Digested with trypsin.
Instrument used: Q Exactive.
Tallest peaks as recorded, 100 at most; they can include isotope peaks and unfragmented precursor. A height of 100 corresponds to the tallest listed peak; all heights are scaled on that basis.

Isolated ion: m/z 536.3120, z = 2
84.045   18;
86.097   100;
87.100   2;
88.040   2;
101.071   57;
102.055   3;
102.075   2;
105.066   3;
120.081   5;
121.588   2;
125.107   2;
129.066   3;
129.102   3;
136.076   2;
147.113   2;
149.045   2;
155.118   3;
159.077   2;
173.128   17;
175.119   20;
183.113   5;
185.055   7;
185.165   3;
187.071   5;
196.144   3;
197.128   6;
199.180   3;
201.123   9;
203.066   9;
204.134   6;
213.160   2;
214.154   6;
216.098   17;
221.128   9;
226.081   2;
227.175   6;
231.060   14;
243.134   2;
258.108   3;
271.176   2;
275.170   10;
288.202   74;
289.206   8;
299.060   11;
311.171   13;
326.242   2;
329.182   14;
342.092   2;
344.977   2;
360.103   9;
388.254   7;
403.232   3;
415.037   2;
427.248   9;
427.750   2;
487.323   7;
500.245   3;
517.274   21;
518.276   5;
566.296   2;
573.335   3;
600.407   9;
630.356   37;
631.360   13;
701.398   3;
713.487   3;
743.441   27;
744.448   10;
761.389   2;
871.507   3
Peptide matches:
#1 LSQLLNDIR (99%)
Chemical formula: C46H82N14O15 | Share of listed intensity explained: 74% | Backbone bonds with an ion: 7 of 8 | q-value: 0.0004
Annotated peaks:
y1 175.119
y2 288.202
y3 403.232
y4 517.274
y5 630.356
y6 743.441
y7 871.507
b2 201.123
b3 329.182
y2-17 271.176
y4-17 500.245
y7-18^2+ 427.248
b2-18 183.113
b3-18 311.171
a2 173.128
int. LL-28 199.180
int. SQ 216.098
int. LL 227.175
immonium Q-17 84.045
immonium L/I 86.097
immonium D 88.040
immonium Q 101.071
immonium L/I isotope 87.100
immonium Q isotope 102.075
y2 isotope 289.206
y7-18^2+ isotope 427.750
y4 isotope 518.276
y5 isotope 631.360
y6 isotope 744.448
Probably co-isolated: DDEIIVIAGK, 2+, precursor 536.80. Ions: y1 147.113, y2 204.134, b2 231.060, y3 275.170, b3 360.103, y4 388.254, y5 487.323, y6 600.407, y7 713.487